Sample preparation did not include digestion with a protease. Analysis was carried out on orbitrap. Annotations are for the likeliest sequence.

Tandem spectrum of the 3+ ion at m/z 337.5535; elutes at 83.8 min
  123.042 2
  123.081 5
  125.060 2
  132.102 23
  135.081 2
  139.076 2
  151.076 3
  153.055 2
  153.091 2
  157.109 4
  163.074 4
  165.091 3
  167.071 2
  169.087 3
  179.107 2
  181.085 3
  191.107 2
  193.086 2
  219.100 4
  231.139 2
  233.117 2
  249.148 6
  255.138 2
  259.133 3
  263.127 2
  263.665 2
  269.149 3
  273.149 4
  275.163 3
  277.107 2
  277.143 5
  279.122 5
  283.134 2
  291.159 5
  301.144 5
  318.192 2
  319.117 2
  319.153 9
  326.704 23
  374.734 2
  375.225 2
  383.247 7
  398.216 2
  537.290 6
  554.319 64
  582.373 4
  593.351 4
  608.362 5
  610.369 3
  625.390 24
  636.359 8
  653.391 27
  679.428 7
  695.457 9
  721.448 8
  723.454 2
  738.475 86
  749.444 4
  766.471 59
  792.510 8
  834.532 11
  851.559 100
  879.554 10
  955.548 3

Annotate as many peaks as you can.
a8 (851.559), a7 (738.475), b5 (554.319), b7 (766.471), b6 (653.391), a6 (625.390), y1 (132.102), b8 (879.554), b6-NH3 (636.359), b5-NH3 (537.290), b7-NH3 (749.444), b5-NH3++ (269.149), internal-PGSRVL (610.369), b7-NH3++ (375.225), b7-H2O++ (374.734), b6-H2O++ (318.192), b4 (398.216)

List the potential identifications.
#1 RPGSRVLLL	very high, 99%

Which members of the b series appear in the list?
b4, b5, b6, b7 and b8.